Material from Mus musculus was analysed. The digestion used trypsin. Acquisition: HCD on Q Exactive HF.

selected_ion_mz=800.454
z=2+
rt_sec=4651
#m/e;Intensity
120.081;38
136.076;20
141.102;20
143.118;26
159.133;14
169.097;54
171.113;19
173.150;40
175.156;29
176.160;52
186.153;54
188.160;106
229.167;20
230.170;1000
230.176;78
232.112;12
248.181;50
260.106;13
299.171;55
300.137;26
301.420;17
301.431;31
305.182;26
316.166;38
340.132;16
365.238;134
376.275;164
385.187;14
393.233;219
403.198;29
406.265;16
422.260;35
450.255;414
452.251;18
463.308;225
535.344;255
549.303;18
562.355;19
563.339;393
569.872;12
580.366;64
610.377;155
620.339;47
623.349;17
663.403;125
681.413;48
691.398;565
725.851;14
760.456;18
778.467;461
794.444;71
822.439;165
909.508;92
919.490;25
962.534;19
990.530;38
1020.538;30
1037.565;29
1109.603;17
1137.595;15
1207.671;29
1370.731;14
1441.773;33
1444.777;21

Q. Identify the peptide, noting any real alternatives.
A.
1. (tmt)-YGIQMPAFSK(tmt), probability 99%

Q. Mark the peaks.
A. 376.275 (y1); 463.308 (y2); 610.377 (y3); 681.413 (y4); 778.467 (y5); 909.508 (y6); 1037.565 (y7); 1207.671 (y9); 393.233 (b1); 450.255 (b2); 563.339 (b3); 691.398 (b4); 822.439 (b5); 919.490 (b6); 990.530 (b7); 1137.595 (b8); 663.403 (y4-H2O); 760.456 (y5-H2O); 1020.538 (y7-NH3); 365.238 (a1); 422.260 (a2); 535.344 (a3); 794.444 (a5); 962.534 (a7); 1109.603 (a8); 141.102 (PA-CO internal); 143.118 (GI-CO internal); 169.097 (PA internal); 171.113 (GI internal); 232.112 (QM-CO internal); 260.106 (QM internal); 299.171 (GIQ internal); 300.137 (MPA internal); 316.166 (PAF internal); 403.198 (PAFS internal); 120.081 (immonium F); 136.076 (immonium Y); 230.170 (intact tag)

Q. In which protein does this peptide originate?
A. Ras GTPase-activating-like protein IQGAP1 (Iqgap1, Q9JKF1), residues 192 to 201 (other genes whose proteins hold it: 2).